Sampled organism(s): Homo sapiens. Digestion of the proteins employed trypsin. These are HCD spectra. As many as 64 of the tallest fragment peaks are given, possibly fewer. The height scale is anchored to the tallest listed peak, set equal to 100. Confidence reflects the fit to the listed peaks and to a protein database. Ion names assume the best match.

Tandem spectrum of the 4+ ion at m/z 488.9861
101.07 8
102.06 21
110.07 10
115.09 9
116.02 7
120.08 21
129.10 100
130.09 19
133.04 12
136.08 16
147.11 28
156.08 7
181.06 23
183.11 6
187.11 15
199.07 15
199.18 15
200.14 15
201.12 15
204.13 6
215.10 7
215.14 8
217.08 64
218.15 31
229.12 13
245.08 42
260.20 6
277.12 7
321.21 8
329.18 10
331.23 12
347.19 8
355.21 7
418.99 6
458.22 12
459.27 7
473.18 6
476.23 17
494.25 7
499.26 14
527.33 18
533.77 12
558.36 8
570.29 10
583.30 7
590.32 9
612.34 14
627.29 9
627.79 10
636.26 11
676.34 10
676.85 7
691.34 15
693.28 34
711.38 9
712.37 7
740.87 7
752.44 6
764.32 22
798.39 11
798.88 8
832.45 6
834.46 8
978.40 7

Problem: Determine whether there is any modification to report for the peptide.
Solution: Yes, it carries carbamidomethylation on C13.

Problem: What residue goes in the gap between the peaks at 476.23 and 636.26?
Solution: Gap of 160.03 observed, consistent with residue mass 160.03 for cysteine (C) with carbamidomethylation.

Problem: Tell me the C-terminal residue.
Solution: K, lysine.

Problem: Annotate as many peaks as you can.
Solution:
- y1 +K, 147.11
- y2 +A, 218.15
- y3 +E, 347.19
- y4 +E, 476.23
- y5 +C(cam), 636.26
- y6 +G, 693.28
- y7 +A, 764.32
- y9 +DV, 978.40
- y11 2+ +FK, 627.29
- y12 2+ +K, 691.34
- y13 2+ +V, 740.87
- y13 3+, 494.25
- y14 2+ +D, 798.39
- y15 3+ +I, 570.29
- b2 +DE, 245.08
- b4 +ID, 473.18
- y1-H2O, 129.10
- y1-NH3, 130.09
- y2-H2O, 200.14
- y2-NH3, 201.12
- y3-H2O, 329.18
- y4-H2O, 458.22
- a2, 217.08
- int DV-CO, 187.11
- int DV, 215.10
- int ID, 229.12
- imm. E, 102.06
- imm. F, 120.08
- imm. C(cam), 133.04
- y11 2+ iso1, 627.79

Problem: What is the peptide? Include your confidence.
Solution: DEIDVKFKDVAGC(cam)EEAK (0.99)

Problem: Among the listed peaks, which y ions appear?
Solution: y1, y2, y3, y4, y5, y6, y7, y9, y11, y12, y13, y14 and y15.